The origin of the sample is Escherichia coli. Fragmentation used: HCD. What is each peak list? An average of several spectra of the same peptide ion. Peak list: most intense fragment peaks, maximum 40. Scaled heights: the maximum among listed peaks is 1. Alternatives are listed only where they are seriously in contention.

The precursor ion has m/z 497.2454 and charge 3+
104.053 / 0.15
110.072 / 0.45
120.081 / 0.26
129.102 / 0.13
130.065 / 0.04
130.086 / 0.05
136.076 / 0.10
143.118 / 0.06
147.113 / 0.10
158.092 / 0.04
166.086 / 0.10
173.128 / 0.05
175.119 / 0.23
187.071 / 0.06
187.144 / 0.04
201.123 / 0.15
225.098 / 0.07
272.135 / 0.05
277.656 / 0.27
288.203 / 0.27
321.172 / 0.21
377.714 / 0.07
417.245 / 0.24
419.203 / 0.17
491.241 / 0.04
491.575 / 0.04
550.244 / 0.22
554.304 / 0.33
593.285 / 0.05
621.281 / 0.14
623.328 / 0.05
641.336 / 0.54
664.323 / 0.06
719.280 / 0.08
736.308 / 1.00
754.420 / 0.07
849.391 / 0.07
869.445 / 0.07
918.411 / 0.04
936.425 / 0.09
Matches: {"RDFMADISHELR": "high, 99%"}
PTMs: none
Matched intensity: 89%
Bonds covered: 10 of 11
Protein match: Signal transduction histidine-protein kinase BaeS (baeS, P30847)
Position in protein: 242-253
Species: Escherichia coli
Interpreted peaks: immonium M at 104.053 | immonium H at 110.072 | immonium F at 120.081 | y1-17 at 158.092 | int. IS-28 at 173.128 | y1 at 175.119 | int. AD at 187.071 | int. IS at 201.123 | int. SH at 225.098 | b2 at 272.135 | y4(2+) at 277.656 | y2 at 288.203 | y5(2+) at 321.172 | y6(2+) at 377.714 | y3 at 417.245 | b3 at 419.203 | parent-18(3+) at 491.241 | parent-18(3+)+i at 491.575 | b4 at 550.244 | y4 at 554.304 | a5 at 593.285 | b5 at 621.281 | y5-18 at 623.328 | y5 at 641.336 | b6-17 at 719.280 | b6 at 736.308 | y6 at 754.420 | b7 at 849.391 | y7 at 869.445 | b8-18 at 918.411 | b8 at 936.425